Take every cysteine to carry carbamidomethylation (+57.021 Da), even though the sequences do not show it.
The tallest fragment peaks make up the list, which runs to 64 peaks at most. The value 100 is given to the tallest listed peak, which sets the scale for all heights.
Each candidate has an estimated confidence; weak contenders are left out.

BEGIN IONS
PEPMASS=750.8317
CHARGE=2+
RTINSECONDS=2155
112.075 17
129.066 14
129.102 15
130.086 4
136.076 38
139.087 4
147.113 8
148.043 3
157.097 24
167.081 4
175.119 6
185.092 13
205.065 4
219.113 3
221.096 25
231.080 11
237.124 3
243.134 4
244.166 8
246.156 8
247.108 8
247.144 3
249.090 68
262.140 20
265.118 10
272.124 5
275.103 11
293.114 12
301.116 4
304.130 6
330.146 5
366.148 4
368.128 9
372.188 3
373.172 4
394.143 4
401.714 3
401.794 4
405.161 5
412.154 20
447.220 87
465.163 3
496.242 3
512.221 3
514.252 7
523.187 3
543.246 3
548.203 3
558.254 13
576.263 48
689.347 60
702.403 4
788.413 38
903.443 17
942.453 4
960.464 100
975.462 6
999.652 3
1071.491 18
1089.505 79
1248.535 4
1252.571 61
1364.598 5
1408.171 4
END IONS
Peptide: M(+15.99)TYEGDVLEGQDK
Probability: 99%
Mods: oxidation on M1; Formula: C62H97N15O26S; Protein: Nuclear transport factor 2 (Q15ES0); Observed mass: 1499.649 Da; Residues whose order the peaks leave open: M1-T2, G10-Q11
Labelled peaks: 129.102 [y1-H2O], 130.086 [y1-NH3], 136.076 [imm Y], 147.113 [y1], 185.092 [b2-CH4SO], 221.096 [a2], 231.080 [b2-H2O], 237.124 [internal TY-CO], 243.134 [internal LE], 247.108 [internal TY-H2O], 249.090 [b2], 262.140 [y2], 265.118 [internal TY], 272.124 [internal GDV], 275.103 [internal YE-H2O], 293.114 [internal YE], 301.116 [internal GQD], 372.188 [y3-H2O], 373.172 [y3-NH3], 394.143 [b3-H2O], 412.154 [b3], 447.220 [y4], 465.163 [internal YEGD], 523.187 [b4-H2O], 558.254 [y5-H2O], 576.263 [y5], 689.347 [y6], 788.413 [y7], 903.443 [y8], 942.453 [y9-H2O], 960.464 [y9], 1071.491 [y10-H2O], 1089.505 [y10], 1252.571 [y11]

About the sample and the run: The material is from Schistosoma mansoni. Proteins were digested with trypsin.